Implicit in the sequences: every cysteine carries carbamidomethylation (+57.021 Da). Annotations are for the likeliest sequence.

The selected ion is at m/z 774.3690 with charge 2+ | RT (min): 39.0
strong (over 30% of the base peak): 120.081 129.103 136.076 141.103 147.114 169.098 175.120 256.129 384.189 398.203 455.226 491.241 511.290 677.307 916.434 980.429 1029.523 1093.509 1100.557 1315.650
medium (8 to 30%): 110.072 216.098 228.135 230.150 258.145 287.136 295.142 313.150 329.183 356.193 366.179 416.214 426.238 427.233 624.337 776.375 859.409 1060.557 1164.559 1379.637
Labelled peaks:
y1: 175.12
y4: 491.24
y6: 677.31
y7: 776.38
y9: 980.43
y10: 1093.51
y11: 1164.56
y14: 1379.64
b2: 169.10
b3: 256.13
b4: 313.15
b5: 384.19
b6: 455.23
y8-CH4SO: 859.41
y9-CH4SO: 916.43
y10-CH4SO: 1029.52
y11-CH4SO: 1100.56
y14-CH4SO: 1315.65
b4-H2O: 295.14
b5-H2O: 366.18
a2: 141.10
a3: 228.14
a5: 356.19
a6: 427.23
internal ASG: 216.10
internal ASGA: 287.14
Potential peptides:
- PASGAALGM[Oxidation]VADCGVR, probability 0.99
Elemental formula: C62H106N20O22S2
Calculated mass: 1546.7232 Da
Mass error: +0.2 ppm
Share of listed intensity explained: 69%
Backbone bonds with an ion: 10 of 15
Source protein: Succinate-semialdehyde dehydrogenase, mitochondrial (ALDH5A1, P51649)

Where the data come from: Taxon: Homo sapiens. Recorded for this sample: material: liver tissue; method: LC-MS/MS, Q Exactive HF. Ions fragmented via HCD.